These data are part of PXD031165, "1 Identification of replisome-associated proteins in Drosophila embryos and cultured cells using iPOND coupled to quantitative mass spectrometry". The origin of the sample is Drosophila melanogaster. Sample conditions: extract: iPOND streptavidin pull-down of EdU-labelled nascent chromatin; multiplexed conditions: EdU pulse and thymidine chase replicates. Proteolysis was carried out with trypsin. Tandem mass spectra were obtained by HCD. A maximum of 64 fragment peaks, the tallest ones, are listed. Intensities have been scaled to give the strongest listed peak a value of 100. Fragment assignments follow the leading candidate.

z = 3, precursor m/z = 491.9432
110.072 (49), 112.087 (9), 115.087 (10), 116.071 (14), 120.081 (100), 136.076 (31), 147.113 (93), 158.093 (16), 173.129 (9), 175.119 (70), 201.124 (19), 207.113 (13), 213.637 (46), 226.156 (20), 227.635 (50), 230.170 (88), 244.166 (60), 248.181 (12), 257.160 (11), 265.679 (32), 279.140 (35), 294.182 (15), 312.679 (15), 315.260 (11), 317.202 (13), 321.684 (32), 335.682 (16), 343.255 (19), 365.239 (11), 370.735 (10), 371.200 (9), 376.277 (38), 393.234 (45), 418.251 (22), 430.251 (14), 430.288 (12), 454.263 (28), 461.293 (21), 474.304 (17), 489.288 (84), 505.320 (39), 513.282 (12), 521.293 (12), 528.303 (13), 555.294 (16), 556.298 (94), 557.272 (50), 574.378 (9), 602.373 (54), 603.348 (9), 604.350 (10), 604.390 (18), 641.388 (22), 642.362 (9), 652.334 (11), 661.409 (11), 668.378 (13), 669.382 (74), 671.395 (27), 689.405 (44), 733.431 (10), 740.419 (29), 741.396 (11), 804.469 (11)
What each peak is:
ion	m/z
y1 +K[TMT6plex]	376.277
y2 +E	505.320
y3 +V	604.390
y4 +E	733.431
y5 +A	804.469
b1 +[TMT6plex]-S	317.202
b2 +H	454.263
b2^2+	227.635
b3 +C	557.272
b3^2+	279.140
b4^2+ +I	335.682
b5 +A	741.396
b5^2+	371.200
y3-NH3^2+	294.182
immonium H	110.072
tag ion	230.170
Matches:
- [TMT6plex]-SHCIAEVEK[TMT6plex] - almost certain
PTMs: a TMT 6/10/11-plex tag on the N-terminus and a TMT 6/10/11-plex tag on K9
Elemental formula: C58[13C]8H110N14[15N]2O19S
Monoisotopic mass: 1472.8063 Da
Precursor neutral mass: 1472.808 Da
Residues the ladder does not order: none